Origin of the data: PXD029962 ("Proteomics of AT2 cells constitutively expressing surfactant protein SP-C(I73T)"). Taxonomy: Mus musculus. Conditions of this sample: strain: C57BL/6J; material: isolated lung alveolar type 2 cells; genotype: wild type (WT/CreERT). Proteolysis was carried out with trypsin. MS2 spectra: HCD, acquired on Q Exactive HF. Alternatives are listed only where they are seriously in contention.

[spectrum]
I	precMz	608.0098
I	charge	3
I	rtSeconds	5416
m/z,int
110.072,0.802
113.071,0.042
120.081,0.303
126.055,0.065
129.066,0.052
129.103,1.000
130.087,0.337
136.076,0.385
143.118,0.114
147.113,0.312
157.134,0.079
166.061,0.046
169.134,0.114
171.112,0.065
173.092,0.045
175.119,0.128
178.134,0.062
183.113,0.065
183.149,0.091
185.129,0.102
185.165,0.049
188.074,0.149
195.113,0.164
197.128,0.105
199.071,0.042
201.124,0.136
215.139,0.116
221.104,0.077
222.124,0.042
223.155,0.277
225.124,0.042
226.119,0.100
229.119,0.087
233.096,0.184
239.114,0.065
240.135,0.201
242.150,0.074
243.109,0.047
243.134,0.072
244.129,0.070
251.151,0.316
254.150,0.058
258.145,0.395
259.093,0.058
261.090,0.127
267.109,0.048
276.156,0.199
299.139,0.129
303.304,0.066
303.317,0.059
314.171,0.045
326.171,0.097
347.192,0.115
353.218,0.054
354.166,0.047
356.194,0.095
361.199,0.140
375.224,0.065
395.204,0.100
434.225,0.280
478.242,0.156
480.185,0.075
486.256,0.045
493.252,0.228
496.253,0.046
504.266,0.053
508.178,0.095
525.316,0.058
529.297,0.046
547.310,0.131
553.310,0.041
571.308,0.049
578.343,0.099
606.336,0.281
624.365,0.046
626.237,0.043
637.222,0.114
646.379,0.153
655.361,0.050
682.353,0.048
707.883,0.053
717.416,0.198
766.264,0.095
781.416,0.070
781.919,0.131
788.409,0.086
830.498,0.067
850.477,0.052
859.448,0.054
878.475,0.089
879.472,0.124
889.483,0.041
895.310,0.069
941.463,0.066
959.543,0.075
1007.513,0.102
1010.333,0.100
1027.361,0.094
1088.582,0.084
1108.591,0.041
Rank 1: HLQNLKEEIAVLSAEK
Reliability: 99%
Precursor error: +4.4 ppm | Bond coverage: 13 of 15 | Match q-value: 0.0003 | Observed mass: 1821.008 Da
Fragment ions: [(147.113, "y1"), (276.156, "y2"), (347.192, "y3"), (434.225, "y4"), (547.310, "y5"), (646.379, "y6"), (717.416, "y7"), (830.498, "y8"), (959.543, "y9"), (1088.582, "y10"), (251.151, "b2"), (493.252, "b4"), (606.336, "b5"), (553.310, "b9++"), (129.103, "y1-H2O"), (130.087, "y1-NH3"), (258.145, "y2-H2O"), (529.297, "y5-H2O"), (361.199, "b3-H2O"), (223.155, "a2"), (578.343, "a5"), (314.171, "int EIA"), (356.194, "int LQN"), (110.072, "imm H")]